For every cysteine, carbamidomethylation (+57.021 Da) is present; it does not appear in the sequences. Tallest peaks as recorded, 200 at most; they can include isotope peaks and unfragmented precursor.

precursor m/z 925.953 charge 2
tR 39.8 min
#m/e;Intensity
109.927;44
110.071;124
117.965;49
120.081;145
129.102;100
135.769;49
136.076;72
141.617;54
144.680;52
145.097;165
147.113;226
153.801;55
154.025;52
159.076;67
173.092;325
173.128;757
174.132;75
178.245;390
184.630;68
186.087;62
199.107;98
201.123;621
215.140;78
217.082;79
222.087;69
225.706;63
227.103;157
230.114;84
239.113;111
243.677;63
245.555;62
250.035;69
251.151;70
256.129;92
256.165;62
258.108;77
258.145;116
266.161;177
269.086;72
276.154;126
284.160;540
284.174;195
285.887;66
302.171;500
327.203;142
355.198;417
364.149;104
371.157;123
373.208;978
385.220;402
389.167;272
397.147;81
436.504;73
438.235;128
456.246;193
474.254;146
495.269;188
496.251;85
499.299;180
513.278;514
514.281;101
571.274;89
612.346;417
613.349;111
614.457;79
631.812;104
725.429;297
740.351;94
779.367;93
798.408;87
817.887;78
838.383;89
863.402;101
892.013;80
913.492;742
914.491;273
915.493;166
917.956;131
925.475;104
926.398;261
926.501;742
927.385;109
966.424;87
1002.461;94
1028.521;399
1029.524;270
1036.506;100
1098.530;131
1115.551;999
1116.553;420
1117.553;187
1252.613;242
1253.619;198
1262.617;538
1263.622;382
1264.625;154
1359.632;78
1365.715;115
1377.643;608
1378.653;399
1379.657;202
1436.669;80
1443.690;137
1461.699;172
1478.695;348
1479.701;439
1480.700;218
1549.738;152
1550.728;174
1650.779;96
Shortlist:
1. SLTATDFSDGMLVQTHK (prob. 99%)
Modifications: none; Explained intensity: 71%; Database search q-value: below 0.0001; Source protein: SAM-dependent methyltransferase (CTM59_01405, A0A2M8TLK2); Residues: 59-75; Species: Prevotella intermedia; Neutral mass: 1849.891 Da; Stretches of unproven order: S1-L2, G10-M11
Ion assignments: 110.071: immonium H, 120.081: immonium F, 129.102: y_1-H2O, 145.097: TA-CO internal, 147.113: y_1, 173.092: TA internal, 173.128: a_2, 174.132: a_2 13C, 201.123: b_2, 215.140: LT internal, 217.082: TD internal, 230.114: QT internal, 239.113: TH internal, 266.161: y_2-H2O, 284.160: b_3-H2O, 284.174: y_2, 302.171: b_3, 355.198: b_4-H2O, 364.149: TDF internal, 373.208: b_4, 385.220: y_3, 389.167: TATD internal, 456.246: b_5-H2O, 474.254: b_5, 495.269: y_4-H2O, 496.251: y_4-NH3, 513.278: y_4, 514.281: y_4 13C, 571.274: b_6-H2O, 612.346: y_5, 613.349: y_5 13C, 631.812: y_11²⁺, 725.429: y_6, 913.492: y_8, 914.491: y_8 13C, 915.493: y_8 13C2, 1028.521: y_9, 1029.524: y_9 13C, 1098.530: y_10-NH3, 1115.551: y_10, 1116.553: y_10 13C, 1117.553: y_10 13C2, 1262.617: y_11, 1263.622: y_11 13C, 1264.625: y_11 13C2, 1359.632: y_12-H2O, 1377.643: y_12, 1378.653: y_12 13C, 1379.657: y_12 13C2, 1478.695: y_13, 1479.701: y_13 13C, 1480.700: y_13 13C2, 1549.738: y_14, 1650.779: y_15

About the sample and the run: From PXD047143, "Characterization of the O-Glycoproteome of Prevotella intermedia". The sample under study is from Prevotella intermedia ATCC 25611 = DSM 20706. Recorded for this sample: strain: ATCC 25611. For digestion, trypsin was used. For these measurements the instrument was Orbitrap Fusion Lumos.